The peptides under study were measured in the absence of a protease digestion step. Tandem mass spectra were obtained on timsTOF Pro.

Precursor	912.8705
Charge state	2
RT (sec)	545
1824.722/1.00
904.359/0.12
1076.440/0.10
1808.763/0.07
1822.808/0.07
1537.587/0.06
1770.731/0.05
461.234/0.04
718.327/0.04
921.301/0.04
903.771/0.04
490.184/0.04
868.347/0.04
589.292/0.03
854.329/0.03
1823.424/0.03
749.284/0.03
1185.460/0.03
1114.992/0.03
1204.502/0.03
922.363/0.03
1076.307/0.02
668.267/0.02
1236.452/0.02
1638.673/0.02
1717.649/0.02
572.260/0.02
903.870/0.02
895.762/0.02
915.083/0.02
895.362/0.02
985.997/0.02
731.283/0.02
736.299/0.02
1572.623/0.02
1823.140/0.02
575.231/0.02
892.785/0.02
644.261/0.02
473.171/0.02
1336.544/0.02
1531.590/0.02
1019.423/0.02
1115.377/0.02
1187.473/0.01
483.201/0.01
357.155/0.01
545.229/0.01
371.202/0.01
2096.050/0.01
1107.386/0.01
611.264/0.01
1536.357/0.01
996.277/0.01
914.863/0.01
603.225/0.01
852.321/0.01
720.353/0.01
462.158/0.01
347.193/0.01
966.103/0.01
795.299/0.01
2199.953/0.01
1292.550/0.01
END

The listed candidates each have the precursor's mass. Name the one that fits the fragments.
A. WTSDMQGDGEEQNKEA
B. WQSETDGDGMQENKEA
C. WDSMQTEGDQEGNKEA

Choice A (WTSDMQGDGEEQNKEA). Count the b and y ions that match: 15 for A, 6 for B and 6 for C.

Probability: 0.99
Peak annotations: 347.193: y(3)+ | 357.155: b(3)-H2O+ | 371.202: internal QNK | 461.234: y(4)+ | 490.184: b(4)+ | 572.260: y(5)-NH3+ | 589.292: y(5)+ | 603.225: b(5)-H2O+ | 668.267: y(12)++ | 718.327: y(6)+ | 731.283: b(6)-H2O+ | 749.284: b(6)+ | 795.299: b(14)-NH3++ | 868.347: b(15)++ | 903.870: parent-H2O++ | 904.359: parent-NH3++ | 1019.423: y(9)+ | 1076.440: y(10)+ | 1107.386: b(10)+ | 1187.473: y(11)-NH3+ | 1204.502: y(11)+ | 1236.452: b(11)+ | 1537.587: y(14)+ | 1638.673: y(15)+ | 1717.649: b(15)-H2O+ | 1824.722: parent+